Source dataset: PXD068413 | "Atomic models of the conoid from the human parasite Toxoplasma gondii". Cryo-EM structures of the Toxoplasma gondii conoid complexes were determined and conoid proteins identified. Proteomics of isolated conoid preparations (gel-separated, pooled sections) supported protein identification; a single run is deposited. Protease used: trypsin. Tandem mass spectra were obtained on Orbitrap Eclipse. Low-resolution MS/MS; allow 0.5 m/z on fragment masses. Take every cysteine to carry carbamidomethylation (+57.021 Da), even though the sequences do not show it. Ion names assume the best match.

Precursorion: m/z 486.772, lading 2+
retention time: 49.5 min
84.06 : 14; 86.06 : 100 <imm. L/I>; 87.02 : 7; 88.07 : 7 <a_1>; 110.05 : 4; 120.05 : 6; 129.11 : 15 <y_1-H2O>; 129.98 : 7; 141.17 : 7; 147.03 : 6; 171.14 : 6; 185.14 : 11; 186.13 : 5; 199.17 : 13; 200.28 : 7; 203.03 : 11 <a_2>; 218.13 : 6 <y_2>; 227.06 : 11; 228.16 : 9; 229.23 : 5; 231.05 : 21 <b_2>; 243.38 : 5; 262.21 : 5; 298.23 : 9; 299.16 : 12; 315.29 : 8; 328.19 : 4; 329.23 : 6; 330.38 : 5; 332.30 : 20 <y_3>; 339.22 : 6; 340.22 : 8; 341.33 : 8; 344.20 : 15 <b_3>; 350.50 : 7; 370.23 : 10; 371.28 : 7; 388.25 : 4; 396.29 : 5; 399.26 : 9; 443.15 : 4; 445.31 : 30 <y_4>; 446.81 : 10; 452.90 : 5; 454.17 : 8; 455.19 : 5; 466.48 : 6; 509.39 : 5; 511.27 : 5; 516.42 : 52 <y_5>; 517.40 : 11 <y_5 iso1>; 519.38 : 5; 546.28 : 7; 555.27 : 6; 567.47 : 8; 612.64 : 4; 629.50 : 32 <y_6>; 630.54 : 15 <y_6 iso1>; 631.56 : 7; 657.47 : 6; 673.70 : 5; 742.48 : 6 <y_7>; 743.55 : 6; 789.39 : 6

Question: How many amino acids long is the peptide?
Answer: The peptide has 9 residues.

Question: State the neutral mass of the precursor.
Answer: 971.529 Da, obtained as 2 × (m/z − 1.00728).

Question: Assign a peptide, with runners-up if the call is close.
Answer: DDLLAINAK [0.99]

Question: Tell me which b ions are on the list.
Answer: b2 and b3.